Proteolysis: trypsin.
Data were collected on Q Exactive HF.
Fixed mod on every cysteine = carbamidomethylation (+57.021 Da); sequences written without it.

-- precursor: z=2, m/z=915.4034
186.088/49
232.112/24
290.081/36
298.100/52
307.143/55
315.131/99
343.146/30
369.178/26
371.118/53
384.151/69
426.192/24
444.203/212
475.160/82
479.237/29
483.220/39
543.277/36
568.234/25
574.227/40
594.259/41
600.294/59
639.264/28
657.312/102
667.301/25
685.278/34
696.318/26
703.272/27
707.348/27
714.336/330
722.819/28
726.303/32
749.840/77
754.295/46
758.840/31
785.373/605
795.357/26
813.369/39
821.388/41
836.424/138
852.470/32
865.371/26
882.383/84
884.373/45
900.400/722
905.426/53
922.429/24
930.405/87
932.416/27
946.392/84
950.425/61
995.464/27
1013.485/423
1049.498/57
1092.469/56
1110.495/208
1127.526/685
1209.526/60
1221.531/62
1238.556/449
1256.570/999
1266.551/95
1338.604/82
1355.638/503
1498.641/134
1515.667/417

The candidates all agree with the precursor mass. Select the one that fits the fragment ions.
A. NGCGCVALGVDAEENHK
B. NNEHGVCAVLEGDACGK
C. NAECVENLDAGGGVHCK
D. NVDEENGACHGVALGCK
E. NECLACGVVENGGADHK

NAECVENLDAGGGVHCK, candidate C.

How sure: 0.99
Assignments: 307.143: y(2) | 444.203: y(3) | 543.277: y(4) | 600.294: y(5) | 657.312: y(6) | 714.336: y(7) | 785.373: y(8) | 900.400: y(9) | 1013.485: y(10) | 1127.526: y(11) | 1256.570: y(12) | 1355.638: y(13) | 1515.667: y(14) | 186.088: b(2) | 315.131: b(3) | 475.160: b(4) | 574.227: b(5) | 703.272: b(6) | 930.405: b(8) | 426.192: y(3)-H2O | 882.383: y(9)-H2O | 1110.495: y(11)-NH3 | 1238.556: y(12)-H2O | 1338.604: y(13)-NH3 | 1498.641: y(14)-NH3 | 290.081: internal EC | 298.100: internal HC